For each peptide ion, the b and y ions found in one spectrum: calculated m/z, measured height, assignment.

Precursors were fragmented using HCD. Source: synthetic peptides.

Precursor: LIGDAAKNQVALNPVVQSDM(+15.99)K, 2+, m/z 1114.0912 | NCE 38
147.113  183 "y(1)"
227.175  290 "b(2)"
284.197  54 "b(3)"
294.148  1000 "y(2)"
399.224  140 "b(4)"
409.175  161 "y(3)"
470.261  226 "b(5)"
496.207  462 "y(4)"
541.298  290 "b(6)"
624.266  312 "y(5)"
669.393  129 "b(7)"
723.334  365 "y(6)"
783.436  183 "b(8)"
911.495  161 "b(9)"
919.455  333 "y(8)"
1010.563  140 "b(10)"
1033.498  97 "y(9)"
1081.600  140 "b(11)"
1194.684  65 "b(12)"
1308.727  75 "b(13)"

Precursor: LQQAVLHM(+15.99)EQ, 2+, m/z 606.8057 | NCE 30
147.076  860 "y(1)"
242.150  1000 "b(2)"
276.119  40 "y(2)"
370.208  230 "b(3)"
423.154  160 "y(3)"
441.246  150 "b(4)"
486.234  40 "y(8)++"
533.771  90 "b(9)++"
560.213  450 "y(4)"
673.297  400 "y(5)"
772.366  260 "y(6)"
843.403  420 "y(7)"
971.461  330 "y(8)"
1066.535  50 "b(9)"

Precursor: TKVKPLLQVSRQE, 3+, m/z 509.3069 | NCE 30
148.060  960 "y(1)"
230.150  460 "b(2)"
309.664  60 "y(5)++"
329.218  160 "b(3)"
373.693  50 "y(6)++"
390.771  150 "b(7)++"
432.220  90 "y(3)"
454.800  200 "b(8)++"
457.313  70 "b(4)"
504.334  40 "b(9)++"
519.252  950 "y(4)"
535.304  620 "y(9)++"
599.351  380 "y(10)++"
618.321  1000 "y(5)"
648.885  740 "y(11)++"
667.450  120 "b(6)"
712.933  80 "y(12)++"
746.379  610 "y(6)"
780.534  180 "b(7)"
859.463  130 "y(7)"
908.593  90 "b(8)"
1069.600  310 "y(9)"